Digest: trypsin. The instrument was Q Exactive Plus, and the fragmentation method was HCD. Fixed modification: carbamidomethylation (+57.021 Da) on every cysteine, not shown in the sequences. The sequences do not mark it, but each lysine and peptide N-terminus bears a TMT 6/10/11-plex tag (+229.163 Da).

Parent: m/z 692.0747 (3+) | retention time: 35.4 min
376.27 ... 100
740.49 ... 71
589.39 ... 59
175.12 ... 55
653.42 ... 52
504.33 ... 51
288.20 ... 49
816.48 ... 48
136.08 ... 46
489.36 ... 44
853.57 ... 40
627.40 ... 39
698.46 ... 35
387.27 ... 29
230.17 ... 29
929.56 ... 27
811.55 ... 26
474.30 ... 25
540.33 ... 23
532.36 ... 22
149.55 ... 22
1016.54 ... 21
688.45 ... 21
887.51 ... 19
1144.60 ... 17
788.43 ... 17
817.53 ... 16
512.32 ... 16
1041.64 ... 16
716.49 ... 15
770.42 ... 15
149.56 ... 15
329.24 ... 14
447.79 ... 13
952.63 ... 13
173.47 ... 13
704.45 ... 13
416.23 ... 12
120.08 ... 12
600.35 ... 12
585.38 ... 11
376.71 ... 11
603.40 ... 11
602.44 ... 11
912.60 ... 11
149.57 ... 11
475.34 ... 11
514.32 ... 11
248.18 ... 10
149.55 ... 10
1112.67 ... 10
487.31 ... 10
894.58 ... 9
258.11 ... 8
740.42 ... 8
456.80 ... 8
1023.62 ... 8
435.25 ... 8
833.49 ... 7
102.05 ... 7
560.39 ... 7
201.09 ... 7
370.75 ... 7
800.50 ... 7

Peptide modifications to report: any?
No reportable modification.

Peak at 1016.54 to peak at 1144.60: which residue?
Peak-to-peak difference 128.06; matches glutamine (Q), residue mass 128.06.

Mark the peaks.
{"376.27": "y1", "489.36": "y2", "602.44": "y3", "716.49": "y4", "817.53": "y5", "416.23": "b2", "600.35": "b4", "788.43": "b6", "1016.54": "b8", "1144.60": "b9", "800.50": "y5-NH3", "770.42": "b6-H2O", "102.05": "imm(E)", "230.17": "cleaved tag"}

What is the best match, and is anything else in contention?
ADALTSVEQITNLLK (very high)

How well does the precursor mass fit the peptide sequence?
Using the theoretical m/z of 692.0768, one obtains an error of -3.1 ppm.

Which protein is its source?
Putative thiamin pyrophosphate binding protein (CTHT_0021400, G0S3I7, Chaetomium thermophilum), residues 440 to 454.

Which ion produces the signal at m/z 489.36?
The ion at m/z 489.36 is y2, corresponding to the last 2 residues (LK), charge 1+.

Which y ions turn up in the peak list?
y1, y2, y3, y4 and y5.